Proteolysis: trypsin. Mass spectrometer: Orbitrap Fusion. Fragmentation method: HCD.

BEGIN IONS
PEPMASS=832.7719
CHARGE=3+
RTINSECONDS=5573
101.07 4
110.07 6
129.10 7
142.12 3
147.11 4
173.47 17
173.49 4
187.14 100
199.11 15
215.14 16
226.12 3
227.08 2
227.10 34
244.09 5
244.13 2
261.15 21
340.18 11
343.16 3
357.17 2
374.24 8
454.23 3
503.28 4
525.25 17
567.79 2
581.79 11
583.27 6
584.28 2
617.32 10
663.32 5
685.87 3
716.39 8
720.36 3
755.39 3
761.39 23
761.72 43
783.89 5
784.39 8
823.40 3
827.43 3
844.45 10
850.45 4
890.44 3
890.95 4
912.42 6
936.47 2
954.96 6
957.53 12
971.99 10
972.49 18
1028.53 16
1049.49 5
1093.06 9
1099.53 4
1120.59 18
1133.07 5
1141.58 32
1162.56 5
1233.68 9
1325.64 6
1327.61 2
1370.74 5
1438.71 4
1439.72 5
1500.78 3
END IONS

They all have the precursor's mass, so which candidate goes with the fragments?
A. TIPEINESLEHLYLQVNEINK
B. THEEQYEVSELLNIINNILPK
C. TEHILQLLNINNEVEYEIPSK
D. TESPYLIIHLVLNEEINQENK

A fits best. Matched fragment ions of the b and y series: 19 for A, 1 for B, 1 for C and 2 for D.

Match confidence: 99%
Fragment annotation: Imm-Q = 101.07; Imm-H = 110.07; y1-18 = 129.10; y1 = 147.11; a2 = 187.14; int. PE-28 = 199.11; b2 = 215.14; int. PE = 227.10; int. NE = 244.09; y2-17 = 244.13; y2 = 261.15; int. IPE = 340.18; int. VNE = 343.16; int. EIN = 357.17; y3 = 374.24; int. PEIN = 454.23; y4 = 503.28; int. PEINE = 583.27; y5 = 617.32; y11(2+) = 685.87; y6 = 716.39; y19(3+) = 761.39; y19(3+) iso1 = 761.72; y7-17 = 827.43; y7 = 844.45; y14(2+) = 850.45; b15(2+) = 890.95; y8 = 957.53; y16(2+) = 971.99; y16(2+) iso1 = 972.49; y17(2+) = 1028.53; y18(2+) = 1093.06; y9 = 1120.59; y19-17(2+) = 1133.07; y19(2+) = 1141.58; y10 = 1233.68; y11 = 1370.74